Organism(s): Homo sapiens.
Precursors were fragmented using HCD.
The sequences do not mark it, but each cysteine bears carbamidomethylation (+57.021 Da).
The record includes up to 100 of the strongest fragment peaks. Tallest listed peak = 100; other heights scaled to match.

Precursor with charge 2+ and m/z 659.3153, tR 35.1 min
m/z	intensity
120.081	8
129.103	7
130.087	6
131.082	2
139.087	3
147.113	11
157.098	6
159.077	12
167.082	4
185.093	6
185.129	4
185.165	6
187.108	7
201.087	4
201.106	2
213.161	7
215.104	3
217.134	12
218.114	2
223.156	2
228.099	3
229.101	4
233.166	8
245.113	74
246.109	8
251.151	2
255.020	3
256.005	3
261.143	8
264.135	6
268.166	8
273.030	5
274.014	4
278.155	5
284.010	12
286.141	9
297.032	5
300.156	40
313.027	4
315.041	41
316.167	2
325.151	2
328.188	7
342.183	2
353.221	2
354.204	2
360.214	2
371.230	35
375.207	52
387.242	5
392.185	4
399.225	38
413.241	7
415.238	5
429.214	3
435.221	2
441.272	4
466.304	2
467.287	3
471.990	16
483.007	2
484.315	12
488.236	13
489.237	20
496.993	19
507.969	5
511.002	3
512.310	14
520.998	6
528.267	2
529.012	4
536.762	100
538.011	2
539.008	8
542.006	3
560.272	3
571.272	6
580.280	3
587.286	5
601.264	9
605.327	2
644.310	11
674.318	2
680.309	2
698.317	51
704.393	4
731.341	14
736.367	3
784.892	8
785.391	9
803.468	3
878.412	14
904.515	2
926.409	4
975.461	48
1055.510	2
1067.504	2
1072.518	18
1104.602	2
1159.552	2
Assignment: TGSPPFSGPDPMK - high
PTMs: none; Elemental formula: C58H88N14O19S; Calculated monoisotopic mass: 1316.6071 Da; Mass error: +6.8 ppm; Matched intensity: 37%; Cleavages seen: 10 of 12; Organism: Homo sapiens; Order not shown by the fragments: T1-G2, P9-D10
Assignments:
F immonium	120.081
y(1)-H2O+	129.103
y(1)-NH3+	130.087
a(2)+	131.082
y(1)+	147.113
b(2)+	159.077
a(3)+	218.114
b(3)-H2O+	228.099
b(3)+	246.109
y(2)+	278.155
b(4)-H2O+	325.151
internal PPF	342.183
y(3)+	375.207
internal SPPF	429.214
y(9)++	488.236
y(10)++	536.762
y(11)-H2O++	571.272
y(11)++	580.280
b(6)+	587.286
internal PFSGPD	601.264
y(6)+	644.310
b(7)+	674.318
b(8)+	731.341
y(8)+	878.412
y(9)+	975.461
y(10)+	1072.518
y(11)+	1159.552